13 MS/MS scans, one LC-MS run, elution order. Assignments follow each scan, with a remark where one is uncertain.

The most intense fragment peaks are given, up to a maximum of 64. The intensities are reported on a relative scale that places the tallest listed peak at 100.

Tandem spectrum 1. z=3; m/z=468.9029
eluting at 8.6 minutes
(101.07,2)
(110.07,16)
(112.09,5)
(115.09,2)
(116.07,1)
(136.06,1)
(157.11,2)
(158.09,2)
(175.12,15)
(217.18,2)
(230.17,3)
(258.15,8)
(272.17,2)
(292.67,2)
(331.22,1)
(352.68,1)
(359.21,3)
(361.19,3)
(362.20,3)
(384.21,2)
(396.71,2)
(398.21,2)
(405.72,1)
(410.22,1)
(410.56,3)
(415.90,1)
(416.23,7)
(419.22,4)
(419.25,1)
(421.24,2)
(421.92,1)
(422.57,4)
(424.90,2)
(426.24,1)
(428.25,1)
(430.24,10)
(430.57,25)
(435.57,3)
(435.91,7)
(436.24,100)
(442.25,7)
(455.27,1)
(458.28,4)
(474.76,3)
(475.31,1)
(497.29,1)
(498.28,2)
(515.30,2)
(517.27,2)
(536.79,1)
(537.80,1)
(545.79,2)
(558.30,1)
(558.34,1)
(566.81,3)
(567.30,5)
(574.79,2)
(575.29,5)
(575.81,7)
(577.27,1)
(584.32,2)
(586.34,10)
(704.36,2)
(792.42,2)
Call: [TMT6plex]-EVQHS[Phospho]PSRR (confidence 0.99)
Bonds covered: 7 of 8
Protein match: AT hook-containing transcription factor 1 (ahctf1, A0A8N7T6T7)
Neutral mass: 1403.687 Da
Annotated peaks: 436.24 [prec-H3PO4+++] | 110.07 [imm(H)] | 175.12 [y1] | 586.34 [b3] | 258.15 [y4++] | 112.09 [imm(R-NH3)] | 567.30 [b8-H3PO4++ isotope] | 458.28 [b2] | 566.81 [b8-H3PO4++] | 359.21 [b1] | 230.17 [whole tag] | 362.20 [b4++] | 474.76 [y8-H3PO4++] | 361.19 [y6-H3PO4++] | 396.71 [b5-H3PO4++] | 584.32 [y5-H3PO4] | 292.67 [y5-H3PO4++] | 792.42 [b5-H3PO4] | 515.30 [y4] | 157.11 [y1-H2O] | 498.28 [y4-NH3] | 101.07 [imm(Q)] | 158.09 [y1-NH3] | 497.29 [y4-H2O] | 558.34 [a3] | 331.22 [y2]

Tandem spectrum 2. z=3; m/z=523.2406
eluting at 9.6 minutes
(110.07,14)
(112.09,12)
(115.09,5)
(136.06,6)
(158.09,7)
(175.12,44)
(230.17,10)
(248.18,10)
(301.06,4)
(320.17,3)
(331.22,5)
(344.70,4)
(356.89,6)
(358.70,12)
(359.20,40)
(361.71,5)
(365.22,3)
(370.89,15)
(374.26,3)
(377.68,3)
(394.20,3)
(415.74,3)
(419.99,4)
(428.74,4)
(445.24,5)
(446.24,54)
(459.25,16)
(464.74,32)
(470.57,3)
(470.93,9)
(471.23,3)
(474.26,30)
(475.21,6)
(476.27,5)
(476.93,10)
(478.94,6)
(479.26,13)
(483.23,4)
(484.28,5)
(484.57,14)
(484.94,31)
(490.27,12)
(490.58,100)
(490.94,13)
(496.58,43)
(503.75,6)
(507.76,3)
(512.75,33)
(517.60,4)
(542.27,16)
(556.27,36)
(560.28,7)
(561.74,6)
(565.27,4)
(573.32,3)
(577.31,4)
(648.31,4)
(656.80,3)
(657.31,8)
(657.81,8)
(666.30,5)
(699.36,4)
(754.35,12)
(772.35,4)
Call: [TMT6plex]-TDNRPDNS[Phospho]PSR (confidence 0.99)
Bonds covered: 7 of 10
Protein match: GAS2-like protein 1 (gas2l1, F1Q515)
Neutral mass: 1566.700 Da
Annotated peaks: 490.58 [prec-H3PO4+++] | 446.24 [b2] | 175.12 [y1] | 359.20 [y3] | 556.27 [b8-H3PO4++] | 512.75 [b7-H2O++] | 464.74 [b6++] | 112.09 [imm(R-NH3)] | 754.35 [y7-H3PO4] | 358.70 [b4++] | 230.17 [whole tag] | 560.28 [b3] | 158.09 [y1-NH3] | 561.74 [y9++] | 331.22 [b1] | 699.36 [b4-NH3] | 483.23 [int DNRP] | 648.31 [b10-H3PO4++] | 377.68 [y7-H3PO4++]

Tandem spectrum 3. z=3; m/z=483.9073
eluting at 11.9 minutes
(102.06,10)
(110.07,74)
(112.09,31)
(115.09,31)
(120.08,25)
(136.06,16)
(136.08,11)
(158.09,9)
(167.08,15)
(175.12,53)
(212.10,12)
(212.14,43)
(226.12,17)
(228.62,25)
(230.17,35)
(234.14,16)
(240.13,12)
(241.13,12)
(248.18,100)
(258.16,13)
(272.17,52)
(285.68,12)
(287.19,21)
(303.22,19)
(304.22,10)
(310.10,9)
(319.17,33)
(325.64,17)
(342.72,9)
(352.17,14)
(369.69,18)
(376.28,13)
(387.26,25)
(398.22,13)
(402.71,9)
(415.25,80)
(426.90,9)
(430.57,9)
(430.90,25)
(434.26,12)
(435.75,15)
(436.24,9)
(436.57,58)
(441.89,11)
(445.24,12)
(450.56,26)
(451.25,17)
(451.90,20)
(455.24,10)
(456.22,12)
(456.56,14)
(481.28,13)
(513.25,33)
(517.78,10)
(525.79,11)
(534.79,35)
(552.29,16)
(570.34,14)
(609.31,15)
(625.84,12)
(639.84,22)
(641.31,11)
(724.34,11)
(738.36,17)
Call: [TMT6plex]-TSLT[Phospho]PQGHGSR (confidence 0.60); else [TMT6plex]-TS[Phospho]LTPQGHGSR (confidence 0.25); else [TMT6plex]-T[Phospho]SLTPQGHGSR (confidence 0.10)
Same sequence; the site is what is uncertain.
Protein match: E3 ubiquitin-protein ligase NEDD4 isoform X1 (nedd4a, A0AC58HW90)
Neutral mass: 1448.700 Da
Annotated peaks, taking the likeliest candidate: 110.07 [imm(H)] | 175.12 [y1] | 230.17 [whole tag] | 319.17 [y3] | 513.25 [y5] | 112.09 [imm(R-NH3)] | 228.62 [y4++] | 303.22 [a1] | 369.69 [y7++] | 451.25 [prec-H3PO4+++] | 738.36 [y7] | 641.31 [y6] | 158.09 [y1-NH3]

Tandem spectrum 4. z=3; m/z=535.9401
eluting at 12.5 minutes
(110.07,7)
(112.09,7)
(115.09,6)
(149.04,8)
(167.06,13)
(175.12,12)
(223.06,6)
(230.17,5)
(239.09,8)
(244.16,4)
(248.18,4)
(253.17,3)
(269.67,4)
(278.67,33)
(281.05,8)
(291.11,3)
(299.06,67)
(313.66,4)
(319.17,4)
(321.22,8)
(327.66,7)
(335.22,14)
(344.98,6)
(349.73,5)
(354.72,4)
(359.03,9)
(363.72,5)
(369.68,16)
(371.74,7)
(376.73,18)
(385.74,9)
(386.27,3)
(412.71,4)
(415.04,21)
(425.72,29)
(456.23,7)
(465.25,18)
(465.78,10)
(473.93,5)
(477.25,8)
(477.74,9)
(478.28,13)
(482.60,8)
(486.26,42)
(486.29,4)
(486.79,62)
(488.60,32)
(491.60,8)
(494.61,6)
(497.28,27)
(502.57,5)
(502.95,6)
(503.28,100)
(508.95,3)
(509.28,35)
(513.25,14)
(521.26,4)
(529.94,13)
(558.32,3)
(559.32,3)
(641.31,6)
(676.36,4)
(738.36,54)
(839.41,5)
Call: [TMT6plex]-RTS[Phospho]LTPQGHGSR (confidence 0.85); else [TMT6plex]-RT[Phospho]SLTPQGHGSR (confidence 0.15)
Same sequence; the site is what is uncertain.
Bonds covered: 10 of 11
Protein match: E3 ubiquitin-protein ligase NEDD4 isoform X1 (nedd4a, A0AC58HW90)
Neutral mass: 1604.798 Da
Annotated peaks, taking the likeliest candidate: 503.28 [prec-H3PO4+++] | 738.36 [y7] | 278.67 [b3-H3PO4++] | 425.72 [b5-H2O++] | 369.68 [y7++] | 513.25 [y5] | 335.22 [b4-H3PO4++] | 529.94 [prec-H2O+++] | 175.12 [y1] | 385.74 [b5-H3PO4++] | 112.09 [imm(R-NH3)] | 327.66 [b3++] | 456.23 [y4] | 110.07 [imm(H)] | 641.31 [y6] | 230.17 [whole tag] | 839.41 [y8] | 319.17 [y3] | 244.16 [b2++] | 386.27 [b1]

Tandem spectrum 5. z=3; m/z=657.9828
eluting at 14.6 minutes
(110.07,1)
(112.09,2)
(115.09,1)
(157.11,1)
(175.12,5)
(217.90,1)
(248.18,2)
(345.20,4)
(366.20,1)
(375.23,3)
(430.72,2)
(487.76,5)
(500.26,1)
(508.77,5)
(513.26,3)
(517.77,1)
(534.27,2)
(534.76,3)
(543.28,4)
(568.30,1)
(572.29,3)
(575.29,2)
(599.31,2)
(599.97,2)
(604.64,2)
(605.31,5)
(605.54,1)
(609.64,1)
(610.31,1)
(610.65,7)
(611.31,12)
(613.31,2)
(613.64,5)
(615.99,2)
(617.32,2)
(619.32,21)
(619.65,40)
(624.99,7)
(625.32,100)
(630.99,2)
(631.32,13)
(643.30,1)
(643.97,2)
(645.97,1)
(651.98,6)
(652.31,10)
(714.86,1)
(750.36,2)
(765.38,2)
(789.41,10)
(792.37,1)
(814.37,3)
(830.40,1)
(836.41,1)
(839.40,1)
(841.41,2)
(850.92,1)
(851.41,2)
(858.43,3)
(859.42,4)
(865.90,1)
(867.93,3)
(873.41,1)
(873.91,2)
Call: [TMT6plex]-DTERERS[Phospho]PSTELSR (confidence 0.99)
Bonds covered: 8 of 13
Protein match: LUC7 domain-containing protein (CH73-131E21.2, A3KMT0)
Neutral mass: 1970.927 Da
Annotated peaks: 625.32 [prec-H3PO4+++] | 789.41 [y7] | 652.31 [prec-NH3+++] | 651.98 [prec-H2O+++] | 175.12 [y1] | 508.77 [b6++] | 543.28 [b7-H3PO4++] | 345.20 [b1] | 572.29 [y10-H3PO4++] | 375.23 [y3] | 814.37 [y13++] | 858.43 [y8-H3PO4] | 765.38 [y13-H3PO4++] | 750.36 [b11-H3PO4++] | 112.09 [imm(R-NH3)] | 575.29 [b3] | 430.72 [b5++] | 714.86 [y12-H3PO4++] | 366.20 [b4++] | 157.11 [y1-H2O]

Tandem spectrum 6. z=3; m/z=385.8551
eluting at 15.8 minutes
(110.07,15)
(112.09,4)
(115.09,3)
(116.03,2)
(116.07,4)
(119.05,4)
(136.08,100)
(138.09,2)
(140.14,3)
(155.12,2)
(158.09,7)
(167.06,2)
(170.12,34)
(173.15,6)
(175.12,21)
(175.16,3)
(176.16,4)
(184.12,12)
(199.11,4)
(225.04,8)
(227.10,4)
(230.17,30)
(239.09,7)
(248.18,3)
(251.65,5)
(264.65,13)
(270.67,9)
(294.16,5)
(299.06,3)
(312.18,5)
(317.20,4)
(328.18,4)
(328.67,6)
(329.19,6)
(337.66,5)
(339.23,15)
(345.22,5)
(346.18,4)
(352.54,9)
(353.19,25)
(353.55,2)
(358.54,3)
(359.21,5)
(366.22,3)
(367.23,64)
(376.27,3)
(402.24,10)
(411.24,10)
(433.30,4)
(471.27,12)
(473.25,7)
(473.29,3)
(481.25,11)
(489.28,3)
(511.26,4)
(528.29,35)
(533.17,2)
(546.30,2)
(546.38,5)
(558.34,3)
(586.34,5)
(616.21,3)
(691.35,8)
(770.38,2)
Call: [TMT6plex]-HYGS[Phospho]GGLR (confidence 0.99)
Bonds covered: 5 of 7
Protein match: Cdc42 effector protein 1 (cdc42ep1a, A0A8M2B274)
Neutral mass: 1154.543 Da
Annotated peaks: 136.08 [imm(Y)] | 367.23 [b1] | 528.29 [y6-H3PO4] | 230.17 [whole tag] | 353.19 [prec-H3PO4+++] | 175.12 [y1] | 110.07 [imm(H)] | 339.23 [a1] | 264.65 [y6-H3PO4++] | 184.12 [b1++] | 471.27 [y5-H3PO4] | 402.24 [y4] | 691.35 [y7-H3PO4] | 158.09 [y1-NH3] | 328.67 [b4-H3PO4++] | 345.22 [y3] | 294.16 [b3++] | 346.18 [y7-H3PO4++] | 112.09 [imm(R-NH3)] | 770.38 [b6-H3PO4]

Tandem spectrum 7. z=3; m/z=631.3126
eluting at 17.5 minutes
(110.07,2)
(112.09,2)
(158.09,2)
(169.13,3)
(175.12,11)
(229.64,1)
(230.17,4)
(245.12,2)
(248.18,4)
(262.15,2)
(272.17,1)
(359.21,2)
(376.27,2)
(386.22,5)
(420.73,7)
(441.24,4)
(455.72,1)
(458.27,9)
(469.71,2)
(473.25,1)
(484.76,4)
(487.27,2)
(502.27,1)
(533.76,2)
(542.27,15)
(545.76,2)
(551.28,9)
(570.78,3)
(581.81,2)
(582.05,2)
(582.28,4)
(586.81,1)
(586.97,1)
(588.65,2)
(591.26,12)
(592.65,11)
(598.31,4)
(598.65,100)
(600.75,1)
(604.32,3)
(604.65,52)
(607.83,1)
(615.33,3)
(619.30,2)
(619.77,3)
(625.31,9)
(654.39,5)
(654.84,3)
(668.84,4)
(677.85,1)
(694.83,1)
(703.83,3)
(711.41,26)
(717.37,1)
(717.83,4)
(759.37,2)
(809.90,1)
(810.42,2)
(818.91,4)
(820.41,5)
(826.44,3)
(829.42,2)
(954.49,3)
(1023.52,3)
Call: [TMT6plex]-EQQRS[Phospho]QDGPVPVSR (confidence 0.99)
Bonds covered: 11 of 13
Protein match: Proline-rich coiled-coil 2A (prrc2a, A0A2R8PXX5)
Neutral mass: 1890.916 Da
Annotated peaks: 598.65 [prec-H3PO4+++] | 711.41 [y7] | 542.27 [b7-H3PO4++] | 591.26 [b7++] | 175.12 [y1] | 458.27 [y4] | 625.31 [prec-H2O+++] | 420.73 [b5-H3PO4++] | 654.39 [y6] | 386.22 [b4++] | 668.84 [b10-H3PO4++] | 484.76 [b6-H3PO4++] | 230.17 [whole tag] | 717.83 [b10++] | 441.24 [y4-NH3] | 570.78 [b8-H3PO4++] | 826.44 [y8] | 615.33 [b3] | 1023.52 [y10-H3PO4] | 619.77 [b8++] | 954.49 [y9] | 112.09 [imm(R-NH3)] | 359.21 [b1] | 487.27 [b2] | 469.71 [b5++] | 245.12 [y2-NH3] | 810.42 [b13-H3PO4++] | 619.30 [b9-H3PO4++] | 262.15 [y2] | 158.09 [y1-NH3] | 229.64 [y4++] | 717.37 [b11-H3PO4++]

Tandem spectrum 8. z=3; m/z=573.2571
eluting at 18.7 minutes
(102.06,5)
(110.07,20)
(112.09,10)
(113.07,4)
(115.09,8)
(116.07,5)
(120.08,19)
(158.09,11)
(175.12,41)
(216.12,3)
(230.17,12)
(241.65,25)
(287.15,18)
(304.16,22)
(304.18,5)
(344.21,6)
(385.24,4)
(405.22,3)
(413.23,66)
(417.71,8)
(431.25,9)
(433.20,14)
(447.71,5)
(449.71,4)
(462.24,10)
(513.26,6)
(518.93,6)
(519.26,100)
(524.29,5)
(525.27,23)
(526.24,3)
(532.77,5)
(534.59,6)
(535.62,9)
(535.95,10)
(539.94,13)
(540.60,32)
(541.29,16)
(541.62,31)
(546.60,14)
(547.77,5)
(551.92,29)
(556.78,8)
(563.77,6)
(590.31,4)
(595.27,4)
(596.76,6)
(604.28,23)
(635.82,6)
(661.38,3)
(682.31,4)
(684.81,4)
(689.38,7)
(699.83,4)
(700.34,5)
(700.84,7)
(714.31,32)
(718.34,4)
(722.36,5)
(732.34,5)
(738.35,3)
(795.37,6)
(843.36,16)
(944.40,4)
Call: [TMT6plex]-GGS[Phospho]PPDRTDM[Oxidation]FGR (confidence 0.90)
Bonds covered: 5 of 12
Protein match: Arginine and glutamate-rich protein 1-A (arglu1a, Q6P5L7)
Neutral mass: 1716.749 Da
Annotated peaks: 413.23 [b3-H3PO4] | 175.12 [y1] | 540.60 [prec-H3PO4+++] | 551.92 [prec-CH4SO+++] | 604.28 [y10++] | 120.08 [imm(F)] | 230.17 [whole tag] | 158.09 [y1-NH3] | 112.09 [imm(R-NH3)] | 462.24 [y4-CH4SO] | 417.71 [y7-CH4SO++] | 596.76 [b9++] | 344.21 [b2] | 547.77 [b9-H3PO4++] | 722.36 [b6-H3PO4] | 449.71 [y7++] | 682.31 [int PPDRTD] | 595.27 [y10-H2O++] | 526.24 [y4]

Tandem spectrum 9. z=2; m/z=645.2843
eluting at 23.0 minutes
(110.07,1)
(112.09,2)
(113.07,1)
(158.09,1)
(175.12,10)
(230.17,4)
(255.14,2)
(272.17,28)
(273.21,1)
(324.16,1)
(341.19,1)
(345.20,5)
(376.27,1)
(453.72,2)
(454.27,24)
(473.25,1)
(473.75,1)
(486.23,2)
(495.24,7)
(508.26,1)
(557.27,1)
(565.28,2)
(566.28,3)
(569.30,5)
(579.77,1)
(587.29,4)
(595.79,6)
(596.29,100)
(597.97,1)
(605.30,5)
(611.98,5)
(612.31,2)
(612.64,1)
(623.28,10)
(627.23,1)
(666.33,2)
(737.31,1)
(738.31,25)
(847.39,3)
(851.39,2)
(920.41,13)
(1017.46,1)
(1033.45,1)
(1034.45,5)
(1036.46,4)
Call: [TMT6plex]-DYDDIS[Phospho]PR (confidence 0.99)
Bonds covered: 7 of 7
Protein match: Heterogeneous nuclear ribonucleoprotein K (hnrnpk, F1QWB4)
Neutral mass: 1288.554 Da
Annotated peaks: 596.29 [prec-H3PO4++] | 272.17 [y2] | 738.31 [b4] | 454.27 [y4-H3PO4] | 920.41 [b6-H3PO4] | 175.12 [y1] | 623.28 [b3] | 569.30 [y5-H3PO4] | 345.20 [b1] | 230.17 [whole tag] | 847.39 [y7-H3PO4] | 112.09 [imm(R-NH3)] | 255.14 [y2-NH3] | 851.39 [b5] | 158.09 [y1-NH3] | 508.26 [b2] | 341.19 [y3-H3PO4] | 1017.46 [b7-H3PO4]

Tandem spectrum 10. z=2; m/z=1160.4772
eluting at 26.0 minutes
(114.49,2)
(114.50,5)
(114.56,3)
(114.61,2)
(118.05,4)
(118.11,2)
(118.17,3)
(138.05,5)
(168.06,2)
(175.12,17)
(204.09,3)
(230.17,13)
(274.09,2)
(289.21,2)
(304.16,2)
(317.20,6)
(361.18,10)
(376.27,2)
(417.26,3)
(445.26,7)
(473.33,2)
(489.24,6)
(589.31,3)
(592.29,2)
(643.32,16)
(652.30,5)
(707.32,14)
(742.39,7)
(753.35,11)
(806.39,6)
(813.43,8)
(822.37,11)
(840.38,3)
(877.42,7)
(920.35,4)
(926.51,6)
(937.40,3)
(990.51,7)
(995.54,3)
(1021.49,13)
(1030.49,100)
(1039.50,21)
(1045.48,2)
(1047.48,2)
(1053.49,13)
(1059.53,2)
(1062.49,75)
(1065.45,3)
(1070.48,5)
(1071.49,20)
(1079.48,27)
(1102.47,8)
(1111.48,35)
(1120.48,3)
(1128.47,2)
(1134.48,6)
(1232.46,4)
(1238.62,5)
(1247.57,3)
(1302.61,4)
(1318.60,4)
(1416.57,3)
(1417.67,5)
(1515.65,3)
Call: [TMT6plex]-SQM[Oxidation]DVALS[Phospho]QDS[Phospho]TYQGER (confidence 0.95)
Bonds covered: 14 of 16
Protein match: Regulator of nonsense transcripts 1 (upf1, F1RCY6)
Neutral mass: 2318.940 Da
Annotated peaks: 1111.48 [prec-H3PO4++] | 175.12 [y1] | 643.32 [b4-CH4SO] | 707.32 [b4] | 230.17 [whole tag] | 822.37 [y7-H3PO4] | 753.35 [y6] | 361.18 [y3] | 813.43 [b6-CH4SO] | 742.39 [b5-CH4SO] | 445.26 [b2] | 877.42 [b6] | 990.51 [b7] | 806.39 [b5] | 317.20 [b1] | 926.51 [b7-CH4SO] | 489.24 [y4] | 652.30 [y5] | 1232.46 [y10-H3PO4] | 920.35 [y7] | 1302.61 [b10-H3PO4] | 1065.45 [y9-H3PO4] | 417.26 [a2] | 937.40 [y8-H3PO4] | 1515.65 [y13-H3PO4] | 1416.57 [y12-H3PO4] | 1059.53 [b8-H3PO4] | 304.16 [y2] | 289.21 [a1] | 592.29 [b3] | 1128.47 [prec-CH4SO++]

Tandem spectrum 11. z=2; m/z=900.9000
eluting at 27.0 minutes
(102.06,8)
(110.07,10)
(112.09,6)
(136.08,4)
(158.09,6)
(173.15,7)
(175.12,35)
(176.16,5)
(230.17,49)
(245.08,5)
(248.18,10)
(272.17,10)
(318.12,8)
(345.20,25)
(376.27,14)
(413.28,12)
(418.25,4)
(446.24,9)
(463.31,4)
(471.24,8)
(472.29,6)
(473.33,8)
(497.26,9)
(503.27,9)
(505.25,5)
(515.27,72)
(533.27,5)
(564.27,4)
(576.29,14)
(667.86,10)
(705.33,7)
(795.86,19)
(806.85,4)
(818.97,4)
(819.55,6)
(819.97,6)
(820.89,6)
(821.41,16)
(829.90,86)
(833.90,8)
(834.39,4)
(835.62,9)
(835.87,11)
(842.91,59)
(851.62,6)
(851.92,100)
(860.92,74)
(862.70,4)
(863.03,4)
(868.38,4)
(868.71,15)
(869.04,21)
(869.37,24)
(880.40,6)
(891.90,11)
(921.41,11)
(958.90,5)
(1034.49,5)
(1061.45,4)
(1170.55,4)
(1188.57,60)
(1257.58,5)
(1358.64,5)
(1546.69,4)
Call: [TMT6plex]-DTS[Phospho]PGLSEEAAVC[Carbamidomethyl]R (confidence 0.90)
Bonds covered: 9 of 13
Protein match: mRNA export factor GLE1 (gle1, Q6DRB1)
Neutral mass: 1799.785 Da
Annotated peaks: 851.92 [prec-H3PO4++] | 515.27 [b3-H3PO4] | 1188.57 [y11] | 230.17 [whole tag] | 175.12 [y1] | 345.20 [b1] | 576.29 [y5] | 891.90 [prec-H2O++] | 921.41 [y8] | 446.24 [b2] | 102.06 [imm(E)] | 318.12 [y2-NH3] | 705.33 [y6] | 112.09 [imm(R-NH3)] | 880.40 [b6] | 158.09 [y1-NH3] | 1358.64 [y13-H3PO4] | 1257.58 [y12-H3PO4] | 1034.49 [y9] | 505.25 [y4] | 418.25 [a2] | 1170.55 [y11-H2O]

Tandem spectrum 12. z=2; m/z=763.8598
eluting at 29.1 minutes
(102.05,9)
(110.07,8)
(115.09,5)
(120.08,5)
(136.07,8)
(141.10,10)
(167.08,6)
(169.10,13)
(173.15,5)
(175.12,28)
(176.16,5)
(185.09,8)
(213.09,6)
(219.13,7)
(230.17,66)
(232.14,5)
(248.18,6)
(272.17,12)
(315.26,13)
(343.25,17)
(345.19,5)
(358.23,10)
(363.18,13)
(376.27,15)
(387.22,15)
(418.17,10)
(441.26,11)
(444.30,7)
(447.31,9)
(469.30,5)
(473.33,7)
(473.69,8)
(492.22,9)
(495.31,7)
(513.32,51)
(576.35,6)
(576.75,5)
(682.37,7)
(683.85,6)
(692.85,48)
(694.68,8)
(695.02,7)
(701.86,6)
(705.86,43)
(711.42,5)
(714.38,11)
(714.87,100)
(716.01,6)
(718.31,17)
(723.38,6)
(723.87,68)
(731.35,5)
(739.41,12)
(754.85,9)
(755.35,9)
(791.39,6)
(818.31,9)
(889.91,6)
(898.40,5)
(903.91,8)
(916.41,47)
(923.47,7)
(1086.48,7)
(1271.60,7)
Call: [TMT6plex]-LTS[Phospho]PTPEEMGR (confidence 0.99)
Bonds covered: 8 of 10
Protein match: T-complex protein 1 subunit theta isoform X1 (cct8, A0ACD6B7F7)
Neutral mass: 1525.705 Da
Annotated peaks: 714.87 [prec-H3PO4++] | 230.17 [whole tag] | 513.32 [b3-H3PO4] | 916.41 [y8] | 175.12 [y1] | 343.25 [b1] | 718.31 [y6] | 363.18 [y3] | 315.26 [a1] | 492.22 [y4] | 755.35 [prec-H2O++ isotope] | 102.05 [imm(E)] | 754.85 [prec-H2O++] | 1086.48 [y10-H3PO4] | 444.30 [b2] | 791.39 [b5-H2O] | 711.42 [b5-H3PO4] | 232.14 [y2] | 898.40 [y8-H2O]

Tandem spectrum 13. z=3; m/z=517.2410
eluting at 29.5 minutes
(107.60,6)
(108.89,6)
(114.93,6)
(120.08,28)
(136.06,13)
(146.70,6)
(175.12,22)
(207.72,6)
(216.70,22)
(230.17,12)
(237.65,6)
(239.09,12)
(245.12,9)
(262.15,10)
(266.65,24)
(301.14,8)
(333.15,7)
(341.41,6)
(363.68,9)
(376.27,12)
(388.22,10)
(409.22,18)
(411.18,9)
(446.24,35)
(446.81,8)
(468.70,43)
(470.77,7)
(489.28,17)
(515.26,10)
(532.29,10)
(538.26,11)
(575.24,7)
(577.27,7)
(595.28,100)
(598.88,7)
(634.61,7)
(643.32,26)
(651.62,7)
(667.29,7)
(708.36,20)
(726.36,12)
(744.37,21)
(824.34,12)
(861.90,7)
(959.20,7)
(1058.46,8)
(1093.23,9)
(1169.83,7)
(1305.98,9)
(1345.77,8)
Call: [TMT6plex]-TDS[Phospho]QTIGEFSR (confidence 0.90); else [TMT6plex]-T[Phospho]DSQTIGEFSR (confidence 0.05)
Same sequence; the site is what is uncertain.
Bonds covered: 7 of 10
Protein match: GRB2-associated-binding protein 1 isoform X1 (gab1, A0A8M6YUV9)
Neutral mass: 1548.701 Da
Annotated peaks, taking the likeliest candidate: 595.28 [y5] | 446.24 [b2] | 120.08 [imm(F)] | 643.32 [b4-H3PO4] | 175.12 [y1] | 744.37 [b5-H3PO4] | 708.36 [y6] | 409.22 [y3] | 230.17 [whole tag] | 824.34 [b5-H2O] | 538.26 [y4] | 515.26 [b3-H3PO4] | 262.15 [y2] | 245.12 [y2-NH3] | 577.27 [y5-H2O]

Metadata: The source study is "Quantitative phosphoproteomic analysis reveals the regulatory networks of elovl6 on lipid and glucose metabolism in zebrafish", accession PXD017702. Source species: Danio rerio. The study asks how loss of the fatty acid elongase elovl6 rewires lipid and glucose metabolism in zebrafish liver. Livers of wild-type and elovl6 knockout fish (three fish pooled per sample, three samples per genotype) were analysed by transcriptomics, TMT proteomics and TMT phosphoproteomics. These runs are high-pH fractions of one TMT-labelled, phosphopeptide-enriched pool holding both genotypes. Experimental condition: material: liver; extract: IMAC phosphopeptide enrichment; tmt mix: wild type and elovl6 knockout livers. Digestion was done with trypsin. Instrument: Q Exactive Plus; fragmentation: HCD.